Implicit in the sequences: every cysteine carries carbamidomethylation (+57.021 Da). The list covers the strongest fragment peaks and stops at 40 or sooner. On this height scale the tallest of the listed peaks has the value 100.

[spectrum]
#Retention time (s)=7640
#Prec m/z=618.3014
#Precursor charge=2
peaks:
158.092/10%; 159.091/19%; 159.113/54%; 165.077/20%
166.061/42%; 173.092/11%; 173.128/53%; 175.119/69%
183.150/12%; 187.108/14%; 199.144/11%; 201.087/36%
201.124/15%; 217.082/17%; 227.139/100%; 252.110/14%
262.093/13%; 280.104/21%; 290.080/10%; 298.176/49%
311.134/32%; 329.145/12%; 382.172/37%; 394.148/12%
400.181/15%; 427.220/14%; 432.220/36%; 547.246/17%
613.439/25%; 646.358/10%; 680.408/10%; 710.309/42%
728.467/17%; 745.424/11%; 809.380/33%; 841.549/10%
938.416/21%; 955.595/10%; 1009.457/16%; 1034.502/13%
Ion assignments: 175.119 = y1 +R | 432.220 = y3 +QE | 547.246 = y4 +D | 710.309 = y5 +Y | 809.380 = y6 +V | 938.416 = y7 +E | 1009.457 = y8 +A | 227.139 = b2 +[Formyl]-VV | 298.176 = b3 +A | 427.220 = b4 +E | 158.092 = y1-NH3 | 199.144 = a2 | 173.092 = AE-CO internal | 201.087 = AE internal
Peptide: [Formyl]-VVAEVYDQER
How sure: good
Chemical formula: C53H82N14O20 | Matched intensity: 47% | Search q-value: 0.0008 | Protein's organism: Mus musculus | Neutral mass: 1234.588 Da | Order not fixed by the main ion series: V1-V2, Q8-E9

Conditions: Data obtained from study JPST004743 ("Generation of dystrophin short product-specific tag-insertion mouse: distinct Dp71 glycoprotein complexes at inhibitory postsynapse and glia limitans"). Taxon: Mus musculus. Protein digestion was performed with trypsin. Recorded with HCD fragmentation (instrument: Q Exactive).